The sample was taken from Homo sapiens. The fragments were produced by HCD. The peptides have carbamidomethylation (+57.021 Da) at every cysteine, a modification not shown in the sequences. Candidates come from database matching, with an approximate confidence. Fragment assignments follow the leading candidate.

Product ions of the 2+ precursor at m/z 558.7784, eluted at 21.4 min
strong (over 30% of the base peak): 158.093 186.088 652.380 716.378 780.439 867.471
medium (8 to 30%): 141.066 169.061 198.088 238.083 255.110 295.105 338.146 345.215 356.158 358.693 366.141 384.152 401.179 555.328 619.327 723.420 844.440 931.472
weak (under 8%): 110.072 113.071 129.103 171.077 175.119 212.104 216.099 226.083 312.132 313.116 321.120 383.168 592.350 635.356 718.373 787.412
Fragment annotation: 175.119 = y1 +R, 619.327 = y5, 716.378 = y6 +P, 358.693 = y6(2+), 787.412 = y7 +A, 844.440 = y8 +G, 931.472 = y9 +S, 186.088 = b2 +NA, 401.179 = b5 +SGA, 555.328 = y5-CH4SO, 652.380 = y6-CH4SO, 723.420 = y7-CH4SO, 780.439 = y8-CH4SO, 867.471 = y9-CH4SO, 169.061 = b2-NH3, 255.110 = b3-H2O, 312.132 = b4-H2O, 313.116 = b4-NH3, 383.168 = b5-H2O, 384.152 = b5-NH3, 158.093 = a2, 198.088 = int. ASG-H2O, 216.099 = int. ASG
Proposed peptides:
  NASGAPPM(+15.99)TVR (99%)
Elemental formula: C45H77N15O16S
Calculated monoisotopic mass: 1115.5393 Da
Error: +2.6 ppm
Backbone bonds with an ion: 6 of 10
From protein: TBC1 domain family member 22B (TBC1D22B, Q9NU19)
Measured neutral mass: 1115.542 Da
Residues whose order the peaks leave open: N1-A2, P7-V10